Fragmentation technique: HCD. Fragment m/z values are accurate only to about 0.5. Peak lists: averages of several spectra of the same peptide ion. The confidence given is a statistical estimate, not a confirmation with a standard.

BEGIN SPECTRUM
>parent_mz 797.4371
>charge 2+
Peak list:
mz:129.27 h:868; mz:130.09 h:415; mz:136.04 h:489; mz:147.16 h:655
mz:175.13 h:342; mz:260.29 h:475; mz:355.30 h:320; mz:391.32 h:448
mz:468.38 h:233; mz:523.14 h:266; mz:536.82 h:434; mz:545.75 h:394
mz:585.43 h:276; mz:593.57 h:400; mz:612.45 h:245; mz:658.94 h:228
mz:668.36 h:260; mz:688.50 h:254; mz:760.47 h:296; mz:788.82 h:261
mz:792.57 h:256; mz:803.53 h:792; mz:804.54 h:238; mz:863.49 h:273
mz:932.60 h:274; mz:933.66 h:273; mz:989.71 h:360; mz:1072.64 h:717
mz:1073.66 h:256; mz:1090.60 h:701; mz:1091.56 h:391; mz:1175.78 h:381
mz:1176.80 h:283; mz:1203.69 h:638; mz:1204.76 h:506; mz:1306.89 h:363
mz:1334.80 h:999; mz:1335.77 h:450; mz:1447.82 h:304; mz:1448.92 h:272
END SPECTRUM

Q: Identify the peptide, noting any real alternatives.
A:
  RVVIGYDEGTIMIK (confidence 99%)

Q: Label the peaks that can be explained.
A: {"129.27": "a1+", "136.04": "imm(Y)", "147.16": "y1+", "260.29": "y2+", "355.30": "b3+", "391.32": "y3+", "468.38": "b4+", "658.94": "b12-H2O++", "688.50": "b6+", "788.82": "p-H2O++", "803.53": "b7+", "804.54": "b7+ iso1", "932.60": "b8+", "989.71": "b9+", "1072.64": "b10-H2O+", "1073.66": "b10-H2O+ iso1", "1090.60": "b10+", "1091.56": "b10+ iso1", "1203.69": "b11+", "1204.76": "b11+ iso1", "1334.80": "b12+", "1335.77": "b12+ iso1", "1447.82": "b13+", "1448.92": "b13+ iso1"}